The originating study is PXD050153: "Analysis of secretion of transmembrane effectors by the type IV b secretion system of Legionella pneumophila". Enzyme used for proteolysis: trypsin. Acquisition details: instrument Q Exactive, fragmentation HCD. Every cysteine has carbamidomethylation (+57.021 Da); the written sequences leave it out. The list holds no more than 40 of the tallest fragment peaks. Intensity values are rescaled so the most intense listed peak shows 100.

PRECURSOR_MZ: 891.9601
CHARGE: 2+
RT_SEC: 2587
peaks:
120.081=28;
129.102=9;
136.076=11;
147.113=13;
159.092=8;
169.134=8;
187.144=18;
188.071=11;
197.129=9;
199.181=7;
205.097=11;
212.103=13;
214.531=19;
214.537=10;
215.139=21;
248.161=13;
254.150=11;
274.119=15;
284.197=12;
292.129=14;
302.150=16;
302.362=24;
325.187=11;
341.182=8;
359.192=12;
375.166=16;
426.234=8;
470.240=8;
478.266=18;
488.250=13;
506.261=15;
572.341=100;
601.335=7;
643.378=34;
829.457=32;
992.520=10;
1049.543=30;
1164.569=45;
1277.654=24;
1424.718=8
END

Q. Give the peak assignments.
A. 572.341 is y5; 1164.569 is y10; 643.378 is y6; 829.457 is y7; 1049.543 is y9; 120.081 is Imm-F; 1277.654 is y11; 215.139 is b2; 478.266 is a5; 187.144 is a2; 274.119 is int GSF-H2O; 506.261 is b5; 292.129 is int GSF; 248.161 is y2; 212.103 is int PN; 488.250 is b5-H2O; 147.113 is y1; 359.192 is b4; 325.187 is int PNI; 254.150 is b3-H2O; 136.076 is Imm-Y; 992.520 is y8; 197.129 is b2-H2O; 129.102 is y1-H2O; 341.182 is b4-H2O; 1424.718 is y12; 159.092 is Imm-W; 426.234 is int PNIT; 601.335 is b6-H2O

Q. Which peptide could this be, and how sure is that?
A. {"LTGSFIDGYWAPNITK": "99%"}

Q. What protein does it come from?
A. Cytochrome C (C3928_15345, A0A2S6EUE1), residues 267 to 282 (not unique: other genes encoding it, 6).

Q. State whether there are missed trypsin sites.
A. None.

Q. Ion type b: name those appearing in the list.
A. b2, b4 and b5.